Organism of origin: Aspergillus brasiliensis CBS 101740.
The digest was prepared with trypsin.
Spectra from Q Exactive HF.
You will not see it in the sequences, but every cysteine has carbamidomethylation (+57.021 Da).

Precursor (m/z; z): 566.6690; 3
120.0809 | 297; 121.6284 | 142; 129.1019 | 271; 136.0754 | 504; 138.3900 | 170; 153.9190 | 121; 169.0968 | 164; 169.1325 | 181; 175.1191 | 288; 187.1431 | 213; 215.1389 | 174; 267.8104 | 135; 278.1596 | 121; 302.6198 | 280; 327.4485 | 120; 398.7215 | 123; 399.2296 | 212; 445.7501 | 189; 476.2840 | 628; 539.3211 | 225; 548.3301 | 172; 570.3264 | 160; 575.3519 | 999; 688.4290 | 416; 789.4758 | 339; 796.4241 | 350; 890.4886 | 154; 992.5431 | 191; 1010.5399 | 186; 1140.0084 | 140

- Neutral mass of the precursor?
  First m/z − 1.00728, then × 3: 1696.985 Da.

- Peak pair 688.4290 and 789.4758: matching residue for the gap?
  The match is threonine (T): gap 101.0468, residue mass 101.0477.

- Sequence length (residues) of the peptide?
  The peptide has 15 residues.

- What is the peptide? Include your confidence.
  1. IERPGKDLTIVTLSR | very strong

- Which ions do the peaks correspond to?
  175.1191 (y1); 215.1389 (a2); 398.7215 (b7^2); 399.2296 (b3); 476.2840 (y4); 575.3519 (y5); 688.4290 (y6); 789.4758 (y7); 796.4241 (b7); 992.5431 (b9-H2O)

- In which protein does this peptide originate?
  Pyruvate dehydrogenase E1 component subunit beta (ASPBRDRAFT_119327, A0A1L9UUK3), residues 248 to 262.